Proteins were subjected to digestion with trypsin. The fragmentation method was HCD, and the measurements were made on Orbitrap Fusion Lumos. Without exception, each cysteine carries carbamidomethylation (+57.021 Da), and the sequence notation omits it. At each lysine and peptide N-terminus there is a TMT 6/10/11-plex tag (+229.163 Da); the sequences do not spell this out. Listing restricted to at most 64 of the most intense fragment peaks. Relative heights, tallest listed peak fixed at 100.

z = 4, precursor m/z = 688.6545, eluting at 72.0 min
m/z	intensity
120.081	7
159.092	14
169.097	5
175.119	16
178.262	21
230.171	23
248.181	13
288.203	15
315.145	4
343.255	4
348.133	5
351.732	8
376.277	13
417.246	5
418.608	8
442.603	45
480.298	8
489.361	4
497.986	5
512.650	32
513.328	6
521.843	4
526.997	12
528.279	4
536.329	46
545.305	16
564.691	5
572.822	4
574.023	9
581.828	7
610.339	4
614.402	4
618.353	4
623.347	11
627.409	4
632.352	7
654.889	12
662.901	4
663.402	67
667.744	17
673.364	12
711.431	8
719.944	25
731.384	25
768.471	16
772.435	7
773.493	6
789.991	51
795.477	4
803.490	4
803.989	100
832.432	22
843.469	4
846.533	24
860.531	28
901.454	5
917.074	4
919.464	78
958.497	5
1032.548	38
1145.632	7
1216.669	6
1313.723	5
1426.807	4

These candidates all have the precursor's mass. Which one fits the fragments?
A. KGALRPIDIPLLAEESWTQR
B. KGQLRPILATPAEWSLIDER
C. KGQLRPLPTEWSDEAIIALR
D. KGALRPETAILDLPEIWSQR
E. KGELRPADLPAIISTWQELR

Option E, KGELRPADLPAIISTWQELR. Matching the b and y ions to the spectrum gives 1 for A, 1 for B, 4 for C, 1 for D and 25 for E.

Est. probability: 0.99
Peak labels:
159.092	Imm-W
169.097	int. PA
175.119	y1
230.171	intact tag
288.203	y2
315.145	int. WQ
417.246	y3
442.603	b8+++
480.298	b9+++
512.650	b10+++
513.328	b5-NH3++
521.843	b5++
528.279	y4-NH3
536.329	b11+++
545.305	y4
574.023	b12+++
654.889	b8-NH3++
663.402	b8++
711.431	b9-NH3++
719.944	b9++
731.384	y5
768.471	b10++
773.493	b3
795.477	b11-NH3++
803.989	b11++
832.432	y6
860.531	b12++
901.454	y7-H2O
917.074	b13++
919.464	y7
1032.548	y8
1145.632	y9
1216.669	y10
1313.723	y11
1426.807	y12